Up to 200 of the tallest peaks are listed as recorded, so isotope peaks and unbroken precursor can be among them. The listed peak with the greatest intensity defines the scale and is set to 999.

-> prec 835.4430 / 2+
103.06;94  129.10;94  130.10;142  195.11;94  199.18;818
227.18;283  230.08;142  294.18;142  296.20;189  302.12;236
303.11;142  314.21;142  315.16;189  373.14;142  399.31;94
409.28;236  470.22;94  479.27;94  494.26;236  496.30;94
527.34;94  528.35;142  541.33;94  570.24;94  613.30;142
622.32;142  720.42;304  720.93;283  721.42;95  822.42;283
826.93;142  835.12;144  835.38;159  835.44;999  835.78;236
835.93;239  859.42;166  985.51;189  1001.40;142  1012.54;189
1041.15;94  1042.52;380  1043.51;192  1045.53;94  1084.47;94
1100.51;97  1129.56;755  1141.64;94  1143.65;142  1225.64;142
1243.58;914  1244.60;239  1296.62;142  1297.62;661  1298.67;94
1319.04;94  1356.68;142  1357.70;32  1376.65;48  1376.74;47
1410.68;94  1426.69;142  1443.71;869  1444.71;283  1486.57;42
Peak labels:
- 294.18: y2
- 494.26: y4
- 622.32: y5
- 822.42: y7
- 985.51: y8
- 1042.52: y9
- 1129.56: y10
- 1243.58: y11
- 1356.68: y12
- 1443.71: y13
- 227.18: b2
- 314.21: b3
- 541.33: b5
- 129.10: y1-H2O
- 613.30: y11-H2O²⁺
- 1426.69: y13-NH3
- 296.20: b3-H2O
- 409.28: b4-H2O
- 199.18: a2
- 826.93: p-NH3²⁺
- 835.44: p²⁺
- 315.16: int SIN
- 1444.71: y13 iso1
Peptide candidates:
* LISINSGYTVQEAFK (prob. 0.99)
Mods: none | Elemental formula: C76H120N18O24 | Intensity explained: 56% | Bond coverage: 10 of 14 | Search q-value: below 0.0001 | Measured neutral mass: 1668.871 Da | Stretches of unproven order: T9-V10, E12-A13, F14-K15

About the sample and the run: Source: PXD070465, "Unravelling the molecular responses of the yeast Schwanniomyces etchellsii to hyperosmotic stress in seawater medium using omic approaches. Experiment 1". Sample conditions: organism: Schwanniomyces etchellsii; strain: CECT 11406; material: yeast cells. Digestion of the proteins employed trypsin. Data were collected on TripleTOF 6600+.